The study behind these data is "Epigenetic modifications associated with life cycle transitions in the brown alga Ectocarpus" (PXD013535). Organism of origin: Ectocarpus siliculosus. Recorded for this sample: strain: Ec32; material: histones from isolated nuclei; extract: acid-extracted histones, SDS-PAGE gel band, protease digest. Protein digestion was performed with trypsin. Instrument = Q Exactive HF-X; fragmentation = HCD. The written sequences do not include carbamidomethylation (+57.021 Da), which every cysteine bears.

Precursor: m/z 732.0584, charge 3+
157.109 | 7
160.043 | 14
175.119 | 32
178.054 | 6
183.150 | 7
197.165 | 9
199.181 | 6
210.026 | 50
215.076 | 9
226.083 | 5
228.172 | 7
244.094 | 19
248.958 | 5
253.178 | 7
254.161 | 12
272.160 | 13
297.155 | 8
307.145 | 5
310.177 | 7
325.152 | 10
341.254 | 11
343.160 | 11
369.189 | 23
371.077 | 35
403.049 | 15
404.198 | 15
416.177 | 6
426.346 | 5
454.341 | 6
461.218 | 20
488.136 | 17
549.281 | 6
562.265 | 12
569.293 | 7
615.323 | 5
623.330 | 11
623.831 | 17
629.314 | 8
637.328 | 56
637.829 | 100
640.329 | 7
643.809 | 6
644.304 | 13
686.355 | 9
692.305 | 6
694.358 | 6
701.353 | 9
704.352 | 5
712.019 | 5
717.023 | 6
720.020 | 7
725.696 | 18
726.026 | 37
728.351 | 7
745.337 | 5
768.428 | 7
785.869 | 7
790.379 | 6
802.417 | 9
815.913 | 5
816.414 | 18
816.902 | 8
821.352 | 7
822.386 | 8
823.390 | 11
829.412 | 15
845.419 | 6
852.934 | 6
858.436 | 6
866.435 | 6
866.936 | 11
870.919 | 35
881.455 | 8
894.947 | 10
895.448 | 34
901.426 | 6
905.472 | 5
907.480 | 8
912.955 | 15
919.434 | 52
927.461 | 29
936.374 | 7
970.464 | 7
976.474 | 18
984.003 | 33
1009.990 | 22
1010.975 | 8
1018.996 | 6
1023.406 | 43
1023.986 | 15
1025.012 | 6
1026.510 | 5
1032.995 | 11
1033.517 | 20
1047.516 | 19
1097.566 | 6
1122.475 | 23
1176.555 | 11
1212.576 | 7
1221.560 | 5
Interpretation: KVIIGIDDKDAEEKATSAYK
Assignment confidence: 99%
Molecular formula: C96H160N24O34
Monoisotopic mass: 2193.1529 Da
Intensity explained: 15%
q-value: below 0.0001
Source protein: Uncharacterized protein (Esi_0185_0055, D7FP54)
Position in protein: 165-184
Organism: Ectocarpus siliculosus
Precursor neutral mass: 2193.153 Da
Order taken from the database: K1-V2, G5-I6, D8-K9, T16-S17, Y19-K20
Matched peaks: y16^2+ (870.92), y18^2+ (984.00), y17^2+ (927.46), b3 (341.25), b17^2+ (907.48), b2 (228.17), y6 (640.33), y14^2+ (785.87), y2 (310.18), y11 (1212.58), y7 (768.43), y5 (569.29), y13^2+ (728.35), y10^2+ (549.28), y10 (1097.57), b4 (454.34), y19-NH3^2+ (1025.01), a4 (426.35), y9 (1026.51)
Likely co-fragmented peptide: ENVVSDEAMDEAR (2+), giving y1 (175.12), b2 (244.09), b3 (343.16), y6 (692.31), y7 (821.35), y8 (936.37), y9 (1023.41), y10 (1122.48)